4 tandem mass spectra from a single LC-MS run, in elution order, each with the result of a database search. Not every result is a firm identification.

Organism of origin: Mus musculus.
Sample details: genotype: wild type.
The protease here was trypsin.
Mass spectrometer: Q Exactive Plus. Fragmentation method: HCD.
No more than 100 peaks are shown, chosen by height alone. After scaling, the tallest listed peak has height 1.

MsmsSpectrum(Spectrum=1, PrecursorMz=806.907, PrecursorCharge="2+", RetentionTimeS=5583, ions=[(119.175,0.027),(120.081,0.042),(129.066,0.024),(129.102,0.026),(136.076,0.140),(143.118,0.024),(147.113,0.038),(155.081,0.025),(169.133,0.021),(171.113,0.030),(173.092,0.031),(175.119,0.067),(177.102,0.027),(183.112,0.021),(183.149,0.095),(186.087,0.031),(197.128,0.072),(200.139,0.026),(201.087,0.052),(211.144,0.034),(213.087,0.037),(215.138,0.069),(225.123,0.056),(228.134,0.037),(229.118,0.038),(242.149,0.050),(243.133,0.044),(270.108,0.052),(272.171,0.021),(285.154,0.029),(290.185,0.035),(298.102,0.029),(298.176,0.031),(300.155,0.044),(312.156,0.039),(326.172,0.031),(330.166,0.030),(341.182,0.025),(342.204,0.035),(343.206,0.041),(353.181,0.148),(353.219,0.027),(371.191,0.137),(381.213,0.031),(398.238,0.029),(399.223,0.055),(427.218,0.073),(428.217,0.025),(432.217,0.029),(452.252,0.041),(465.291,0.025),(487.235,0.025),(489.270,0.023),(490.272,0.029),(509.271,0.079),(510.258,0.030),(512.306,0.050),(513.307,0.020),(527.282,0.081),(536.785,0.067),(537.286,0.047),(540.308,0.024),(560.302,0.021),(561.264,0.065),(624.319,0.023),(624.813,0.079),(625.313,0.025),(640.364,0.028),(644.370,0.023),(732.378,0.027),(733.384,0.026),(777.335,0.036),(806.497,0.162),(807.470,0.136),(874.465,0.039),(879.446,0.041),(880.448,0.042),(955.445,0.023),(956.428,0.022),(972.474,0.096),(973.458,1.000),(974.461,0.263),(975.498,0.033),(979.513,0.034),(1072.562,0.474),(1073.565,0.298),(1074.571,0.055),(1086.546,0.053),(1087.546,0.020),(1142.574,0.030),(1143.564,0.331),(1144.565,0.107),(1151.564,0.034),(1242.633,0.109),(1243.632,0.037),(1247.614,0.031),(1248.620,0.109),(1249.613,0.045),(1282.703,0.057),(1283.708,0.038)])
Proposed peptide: ELQVGIPVTDEAGQ[Deamidated]R (0.95)
Calculated monoisotopic mass: 1611.8104 Da
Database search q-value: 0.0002
Annotated peaks: 129.066 -> int(AG) | 143.118 -> int(GI-CO) | 169.133 -> int(PV-CO) | 171.113 -> int(GI) | 173.092 -> int(EA-CO) | 175.119 -> y1 | 183.149 -> int(IP-CO) | 197.128 -> int(PV) | 200.139 -> int(QV-CO) | 201.087 -> int(EA) | 211.144 -> int(IP) | 215.138 -> a2 | 225.123 -> b2-H2O | 228.134 -> int(QV) | 242.149 -> int(LQ) | 243.133 -> b2 | 285.154 -> int(QVG) | 298.176 -> int(PVT) | 353.181 -> b3-H2O | 371.191 -> b3 | 398.238 -> int(LQVG) | 432.217 -> y4 | 452.252 -> b4-H2O | 487.235 -> y9 2+ | 509.271 -> b5-H2O | 510.258 -> b5-NH3 | 527.282 -> b5 | 561.264 -> y5 | 640.364 -> b6 | 777.335 -> y7 | 955.445 -> y9-H2O | 956.428 -> y9-NH3 | 973.458 -> y9 | 974.461 -> y9 M+1 | 1086.546 -> y10 | 1087.546 -> y10 M+1 | 1143.564 -> y11 | 1144.565 -> y11 M+1 | 1242.633 -> y12 | 1243.632 -> y12 M+1

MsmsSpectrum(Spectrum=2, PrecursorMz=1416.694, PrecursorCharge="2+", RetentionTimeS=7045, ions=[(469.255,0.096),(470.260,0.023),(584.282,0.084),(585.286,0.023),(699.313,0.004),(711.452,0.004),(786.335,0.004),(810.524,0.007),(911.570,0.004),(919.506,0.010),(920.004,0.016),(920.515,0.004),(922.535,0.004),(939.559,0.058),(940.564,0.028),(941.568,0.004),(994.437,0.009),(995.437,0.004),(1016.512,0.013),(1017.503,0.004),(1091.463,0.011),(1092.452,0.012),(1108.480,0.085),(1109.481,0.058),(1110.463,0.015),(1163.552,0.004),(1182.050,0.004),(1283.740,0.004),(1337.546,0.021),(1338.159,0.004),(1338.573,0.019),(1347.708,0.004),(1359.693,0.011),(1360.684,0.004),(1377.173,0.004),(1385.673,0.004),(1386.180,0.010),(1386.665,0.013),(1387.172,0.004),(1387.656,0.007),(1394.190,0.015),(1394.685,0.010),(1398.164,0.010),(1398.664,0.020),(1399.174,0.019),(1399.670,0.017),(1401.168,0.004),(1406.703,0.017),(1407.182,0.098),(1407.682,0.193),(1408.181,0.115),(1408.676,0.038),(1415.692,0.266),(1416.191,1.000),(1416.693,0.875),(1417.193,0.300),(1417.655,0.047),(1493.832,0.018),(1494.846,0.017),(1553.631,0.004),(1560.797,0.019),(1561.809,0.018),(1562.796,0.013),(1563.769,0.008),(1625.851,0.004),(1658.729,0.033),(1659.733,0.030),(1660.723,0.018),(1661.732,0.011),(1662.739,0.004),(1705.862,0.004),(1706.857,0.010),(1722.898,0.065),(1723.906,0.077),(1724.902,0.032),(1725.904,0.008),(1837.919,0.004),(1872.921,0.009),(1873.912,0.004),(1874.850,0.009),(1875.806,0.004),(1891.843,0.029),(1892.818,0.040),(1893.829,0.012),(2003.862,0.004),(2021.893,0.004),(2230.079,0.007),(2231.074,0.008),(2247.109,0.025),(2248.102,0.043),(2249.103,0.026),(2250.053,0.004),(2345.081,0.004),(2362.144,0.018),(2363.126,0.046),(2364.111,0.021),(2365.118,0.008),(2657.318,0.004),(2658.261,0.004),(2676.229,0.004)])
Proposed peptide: RTVAGIIVEPIQSEGGDNHASDDFFR with an M+2 precursor (0.99)
Calculated monoisotopic mass: 2829.3682 Da
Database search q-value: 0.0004
Annotated peaks: 469.255 -> y3 | 470.260 -> y3 M+1 | 584.282 -> y4 | 585.286 -> y4 M+1 | 699.313 -> y5 | 711.452 -> b7 | 786.335 -> y6 | 810.524 -> b8 | 911.570 -> a9 | 922.535 -> b9-NH3 | 939.559 -> b9 | 940.564 -> b9 M+1 | 941.568 -> b9 M+2 | 994.437 -> y8 | 995.437 -> y8 M+1 | 1091.463 -> y9-NH3 | 1108.480 -> y9 | 1109.481 -> y9 M+1 | 1337.546 -> y12 | 1406.703 -> precursor-H2O 2+ | 1407.182 -> precursor-NH3 2+ | 1407.682 -> precursor-NH3 2+ M+1 | 1408.181 -> precursor-NH3 2+ M+2 | 1408.676 -> precursor-NH3 2+ M+3 | 1415.692 -> precursor 2+ | 1416.191 -> precursor 2+ M+1 | 1416.693 -> precursor 2+ M+2 | 1417.193 -> precursor 2+ M+3 | 1493.832 -> b14 | 1494.846 -> b14 M+1 | 1553.631 -> y14 | 1705.862 -> b17-NH3 | 1706.857 -> b17-NH3 M+1 | 1722.898 -> b17 | 1723.906 -> b17 M+1 | 1724.902 -> b17 M+2 | 1725.904 -> b17 M+3 | 1891.843 -> y17 | 2003.862 -> y18-NH3 | 2230.079 -> b22-NH3 | 2231.074 -> b22-NH3 M+1 | 2247.109 -> b22 | 2248.102 -> b22 M+1 | 2249.103 -> b22 M+2 | 2345.081 -> b23-NH3 | 2362.144 -> b23

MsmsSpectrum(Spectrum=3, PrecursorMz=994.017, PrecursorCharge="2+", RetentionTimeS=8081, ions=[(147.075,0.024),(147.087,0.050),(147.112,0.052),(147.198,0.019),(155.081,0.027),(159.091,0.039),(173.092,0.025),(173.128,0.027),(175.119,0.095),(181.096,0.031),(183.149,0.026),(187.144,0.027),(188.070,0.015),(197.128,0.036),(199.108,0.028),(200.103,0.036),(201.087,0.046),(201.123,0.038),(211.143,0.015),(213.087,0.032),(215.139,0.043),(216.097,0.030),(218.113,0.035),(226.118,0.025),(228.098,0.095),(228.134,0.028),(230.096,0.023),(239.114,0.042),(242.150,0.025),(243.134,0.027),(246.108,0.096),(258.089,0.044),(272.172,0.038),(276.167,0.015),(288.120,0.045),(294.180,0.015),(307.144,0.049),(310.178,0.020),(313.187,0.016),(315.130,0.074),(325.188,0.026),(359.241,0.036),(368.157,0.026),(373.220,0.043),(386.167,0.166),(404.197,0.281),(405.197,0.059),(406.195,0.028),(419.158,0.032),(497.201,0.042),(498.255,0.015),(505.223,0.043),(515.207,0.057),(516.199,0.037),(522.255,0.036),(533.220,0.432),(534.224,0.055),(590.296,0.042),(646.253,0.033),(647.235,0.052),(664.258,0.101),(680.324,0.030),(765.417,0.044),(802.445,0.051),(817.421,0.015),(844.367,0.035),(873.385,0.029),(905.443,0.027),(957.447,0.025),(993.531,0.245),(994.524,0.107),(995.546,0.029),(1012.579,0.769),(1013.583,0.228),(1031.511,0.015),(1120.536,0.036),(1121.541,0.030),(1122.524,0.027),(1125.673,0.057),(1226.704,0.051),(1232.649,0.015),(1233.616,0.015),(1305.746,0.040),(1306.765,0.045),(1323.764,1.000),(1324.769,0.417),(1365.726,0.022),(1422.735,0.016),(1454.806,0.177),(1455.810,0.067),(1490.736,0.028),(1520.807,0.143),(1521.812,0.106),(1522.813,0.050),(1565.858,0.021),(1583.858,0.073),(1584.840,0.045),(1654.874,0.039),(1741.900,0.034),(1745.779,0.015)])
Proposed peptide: [Carbamidomethyl]-TSSAEMPTIPLGSAVEAIR (0.65); else something else (0.35)
Annotated peaks: 173.092 -> int(AE-CO) | 175.119 -> y1 | 181.096 -> int(PT-H2O) | 183.149 -> int(IP-CO) | 187.144 -> int(TI-CO) | 197.128 -> int(TI-H2O) | 199.108 -> int(PT) | 201.087 -> int(AE) | 211.143 -> int(IP) | 215.139 -> int(TI) | 216.097 -> int(GSA) | 218.113 -> a2 | 228.098 -> b2-H2O | 246.108 -> b2 | 288.120 -> int(SAE) | 315.130 -> b3-H2O | 359.241 -> y3 | 386.167 -> b4-H2O | 419.158 -> int(SAEM) | 505.223 -> a5 | 515.207 -> b5-H2O | 533.220 -> b5 | 534.224 -> b5 M+1 | 646.253 -> b6-H2O | 664.258 -> b6 | 802.445 -> y8 | 957.447 -> b9-H2O | 1012.579 -> y10 | 1013.583 -> y10 M+1 | 1125.673 -> y11 | 1226.704 -> y12 | 1305.746 -> y13-H2O | 1323.764 -> y13 | 1324.769 -> y13 M+1 | 1454.806 -> y14 | 1455.810 -> y14 M+1 | 1565.858 -> y15-H2O | 1583.858 -> y15 | 1654.874 -> y16 | 1741.900 -> y17

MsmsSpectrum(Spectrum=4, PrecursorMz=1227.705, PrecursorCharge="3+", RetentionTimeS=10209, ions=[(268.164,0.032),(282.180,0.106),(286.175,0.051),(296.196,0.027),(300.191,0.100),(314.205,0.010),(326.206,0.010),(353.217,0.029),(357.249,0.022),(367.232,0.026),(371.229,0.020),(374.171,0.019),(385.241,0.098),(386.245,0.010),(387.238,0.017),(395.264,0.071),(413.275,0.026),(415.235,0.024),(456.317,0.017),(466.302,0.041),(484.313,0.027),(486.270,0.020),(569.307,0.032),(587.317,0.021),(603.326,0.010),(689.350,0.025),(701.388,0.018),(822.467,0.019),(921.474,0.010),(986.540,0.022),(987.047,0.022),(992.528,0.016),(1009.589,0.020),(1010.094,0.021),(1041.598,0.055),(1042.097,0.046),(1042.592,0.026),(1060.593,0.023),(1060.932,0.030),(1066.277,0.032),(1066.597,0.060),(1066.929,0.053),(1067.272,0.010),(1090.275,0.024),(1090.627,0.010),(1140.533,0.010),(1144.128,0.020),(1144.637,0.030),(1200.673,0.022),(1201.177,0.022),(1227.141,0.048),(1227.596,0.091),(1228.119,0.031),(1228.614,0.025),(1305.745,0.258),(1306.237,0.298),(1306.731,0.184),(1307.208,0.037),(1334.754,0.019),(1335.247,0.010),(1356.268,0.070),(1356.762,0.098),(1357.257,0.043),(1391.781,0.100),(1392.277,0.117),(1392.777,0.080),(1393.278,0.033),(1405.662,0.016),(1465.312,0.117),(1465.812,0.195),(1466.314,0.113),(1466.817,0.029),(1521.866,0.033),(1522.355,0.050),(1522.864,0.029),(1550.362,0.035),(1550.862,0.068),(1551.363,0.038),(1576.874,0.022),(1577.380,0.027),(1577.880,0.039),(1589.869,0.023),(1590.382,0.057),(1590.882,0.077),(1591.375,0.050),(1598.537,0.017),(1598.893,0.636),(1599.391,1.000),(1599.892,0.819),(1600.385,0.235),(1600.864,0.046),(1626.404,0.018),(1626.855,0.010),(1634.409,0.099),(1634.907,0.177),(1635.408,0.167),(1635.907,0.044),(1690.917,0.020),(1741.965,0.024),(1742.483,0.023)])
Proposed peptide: VVTIAPGLFATPLLTTLPEKVRNFLASQVPFPSR with an M+1 precursor (0.90)
Calculated monoisotopic mass: 3679.0865 Da
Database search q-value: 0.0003
Annotated peaks: 268.164 -> int(PGL) | 282.180 -> b3-H2O | 286.175 -> int(TIA) | 296.196 -> int(VTI-H2O) | 300.191 -> b3 | 314.205 -> int(VTI) | 385.241 -> int(VTIA) | 386.245 -> int(VTIA) M+1 | 395.264 -> b4-H2O | 413.275 -> b4 | 415.235 -> int(PGLF) | 456.317 -> a5 | 466.302 -> b5-H2O | 484.313 -> b5 | 486.270 -> int(PGLFA) | 587.317 -> int(PGLFAT) | 603.326 -> y5 | 986.540 -> y17 2+ | 987.047 -> y17 2+ M+1 | 1144.128 -> y20 2+ | 1144.637 -> y20 2+ M+1 | 1200.673 -> y21 2+ | 1201.177 -> y21 2+ M+1 | 1305.745 -> y23 2+ | 1306.237 -> y23 2+ M+1 | 1306.731 -> y23 2+ M+2 | 1356.268 -> y24 2+ | 1356.762 -> y24 2+ M+1 | 1357.257 -> y24 2+ M+2 | 1391.781 -> y25 2+ | 1392.277 -> y25 2+ M+1 | 1392.777 -> y25 2+ M+2 | 1393.278 -> y25 2+ M+3 | 1465.312 -> y26 2+ | 1465.812 -> y26 2+ M+1 | 1466.314 -> y26 2+ M+2 | 1466.817 -> y26 2+ M+3 | 1521.866 -> y27 2+ | 1522.355 -> y27 2+ M+1 | 1522.864 -> y27 2+ M+2 | 1550.362 -> y28 2+ | 1550.862 -> y28 2+ M+1 | 1551.363 -> y28 2+ M+2 | 1589.869 -> y29-H2O 2+ | 1590.382 -> y29-NH3 2+ | 1590.882 -> y29-NH3 2+ M+1 | 1591.375 -> y29-NH3 2+ M+2 | 1598.893 -> y29 2+ | 1599.391 -> y29 2+ M+1 | 1599.892 -> y29 2+ M+2 | 1600.385 -> y29 2+ M+3 | 1600.864 -> y14-NH3 | 1634.409 -> y30 2+ | 1634.907 -> y30 2+ M+1 | 1635.408 -> y30 2+ M+2 | 1635.907 -> y30 2+ M+3